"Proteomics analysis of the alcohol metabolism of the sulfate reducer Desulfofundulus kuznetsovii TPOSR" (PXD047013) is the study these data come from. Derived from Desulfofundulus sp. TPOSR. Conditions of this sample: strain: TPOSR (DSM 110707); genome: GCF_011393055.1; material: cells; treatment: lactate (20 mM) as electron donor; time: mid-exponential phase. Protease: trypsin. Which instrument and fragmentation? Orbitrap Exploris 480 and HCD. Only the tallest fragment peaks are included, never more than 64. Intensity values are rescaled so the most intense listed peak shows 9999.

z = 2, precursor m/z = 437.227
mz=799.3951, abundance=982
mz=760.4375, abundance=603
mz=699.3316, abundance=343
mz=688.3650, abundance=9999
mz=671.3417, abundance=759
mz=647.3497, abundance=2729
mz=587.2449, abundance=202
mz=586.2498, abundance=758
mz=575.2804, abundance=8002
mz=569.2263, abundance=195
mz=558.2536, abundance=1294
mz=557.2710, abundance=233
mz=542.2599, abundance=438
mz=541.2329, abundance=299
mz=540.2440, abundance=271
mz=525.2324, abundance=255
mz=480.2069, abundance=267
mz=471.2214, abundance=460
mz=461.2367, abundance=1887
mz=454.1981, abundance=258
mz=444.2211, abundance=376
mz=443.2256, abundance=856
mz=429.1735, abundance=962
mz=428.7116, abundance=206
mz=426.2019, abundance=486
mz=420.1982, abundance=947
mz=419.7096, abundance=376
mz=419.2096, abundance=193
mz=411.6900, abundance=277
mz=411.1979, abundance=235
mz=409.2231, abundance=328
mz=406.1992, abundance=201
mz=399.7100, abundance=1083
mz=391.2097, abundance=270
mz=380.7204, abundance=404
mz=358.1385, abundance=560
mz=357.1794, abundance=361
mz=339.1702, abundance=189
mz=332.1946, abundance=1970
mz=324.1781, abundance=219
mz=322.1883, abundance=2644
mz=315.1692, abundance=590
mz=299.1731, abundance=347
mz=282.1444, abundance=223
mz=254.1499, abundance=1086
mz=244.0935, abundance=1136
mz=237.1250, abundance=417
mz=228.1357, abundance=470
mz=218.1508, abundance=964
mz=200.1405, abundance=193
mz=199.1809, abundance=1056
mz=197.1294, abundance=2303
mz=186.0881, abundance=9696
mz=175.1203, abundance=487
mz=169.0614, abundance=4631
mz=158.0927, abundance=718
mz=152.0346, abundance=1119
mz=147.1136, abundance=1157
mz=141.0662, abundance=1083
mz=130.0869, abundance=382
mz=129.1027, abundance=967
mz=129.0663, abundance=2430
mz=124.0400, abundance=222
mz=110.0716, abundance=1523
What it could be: {"GQINENAK": "99%"}
Calculated monoisotopic mass: 872.4352 Da | Bond coverage: 6 of 7 | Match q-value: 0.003 | Observed mass: 872.439 Da
Annotation: y1-H2O = 129.1027, y1-NH3 = 130.0869, y1 = 147.1136, a2 = 158.0927, b2-NH3 = 169.0614, b2 = 186.0881, y2-H2O = 200.1405, y2 = 218.1508, int. IN = 228.1357, int. NE = 244.0935, b3-NH3 = 282.1444, b3 = 299.1731, y3-NH3 = 315.1692, y3 = 332.1946, int. INE-H2O = 339.1702, int. INE = 357.1794, int. NEN = 358.1385, y7-H2O++ = 399.7100, precursor-NH3++ = 428.7116, int. NENA = 429.1735, y4-H2O = 443.2256, y4 = 461.2367, int. INEN = 471.2214, b5-NH3 = 525.2324, b5 = 542.2599, y5-H2O = 557.2710, y5-NH3 = 558.2536, y5 = 575.2804, y6-NH3 = 671.3417, y6 = 688.3650, y7-NH3 = 799.3951